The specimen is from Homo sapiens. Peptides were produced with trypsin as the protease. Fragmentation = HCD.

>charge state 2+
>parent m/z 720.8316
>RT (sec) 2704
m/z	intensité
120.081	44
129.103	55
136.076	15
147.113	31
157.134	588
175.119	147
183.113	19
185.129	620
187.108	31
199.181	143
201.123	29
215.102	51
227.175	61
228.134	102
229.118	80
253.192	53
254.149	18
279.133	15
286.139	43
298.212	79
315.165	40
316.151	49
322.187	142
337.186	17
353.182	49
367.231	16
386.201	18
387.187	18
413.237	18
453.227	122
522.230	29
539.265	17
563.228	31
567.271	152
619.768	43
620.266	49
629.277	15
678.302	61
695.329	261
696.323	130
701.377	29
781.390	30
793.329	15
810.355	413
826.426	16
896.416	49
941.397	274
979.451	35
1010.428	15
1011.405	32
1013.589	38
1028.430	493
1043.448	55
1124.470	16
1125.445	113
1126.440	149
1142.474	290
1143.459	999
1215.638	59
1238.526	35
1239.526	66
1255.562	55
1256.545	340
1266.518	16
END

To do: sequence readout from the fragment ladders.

At charge 2+, a precursor m/z of 720.8316 gives a neutral mass of 1439.649 Da.

Beginning at water plus a proton (19.018), read the y ions from the C-terminus:
y1 175.119: +156.101 = R
y2 322.187: +147.068 = F
y3 453.227: +131.040 = M
y4 567.271: +114.044 = N
y5 695.329: +128.058 = Q
y6 810.355: +115.026 = D
y7 941.397: +131.042 = M
y8 1028.430: +87.033 = S
y9 1143.459: +115.029 = perhaps D
y10 1256.545: +113.086 = L/I
From the final y ion to the whole peptide (MH+): 184.11 = possibly A + L/I

b series, read from the N-terminus, starting from a proton (1.007):
b2 185.129: +184.122 = possibly A + L/I
b3 298.212: +113.083 = L/I
b4 413.237: +115.025 = perhaps D

These steps get as far as [184.122]L[115.025]SMDQNMFR, leaving the gaps open. L = Leu or Ile.

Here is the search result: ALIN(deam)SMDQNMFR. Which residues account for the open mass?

184.122 Da is AL, whose residues add up to 184.121.
115.025 Da is N(deam), whose residues add up to 115.027.
The peptide's calculated mass is 1439.654 Da.

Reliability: confident, 99%
Fragment ions: 1143.459 -> y9 | 185.129 -> b2 | 157.134 -> a2 | 1028.430 -> y8 | 810.355 -> y6 | 1256.545 -> y10 | 941.397 -> y7 | 695.329 -> y5 | 567.271 -> y4 | 1126.440 -> y9-H2O 13C | 175.119 -> y1 | 199.181 -> internal-LI-CO | 322.187 -> y2 | 453.227 -> y3 | 1125.445 -> y9-H2O | 229.118 -> internal-IN(deam) | 298.212 -> b3 | 227.175 -> internal-LI | 678.302 -> y5-NH3 | 316.151 -> internal-IN(deam)S | 620.266 -> y10-NH3^2 | 120.081 -> immonium F | 619.768 -> y10-H2O^2 | 1238.526 -> y10-H2O | 1011.405 -> y8-NH3 | 563.228 -> y9-H2O^2 | 201.123 -> internal-IN(deam)-CO | 413.237 -> b4 | 793.329 -> y6-NH3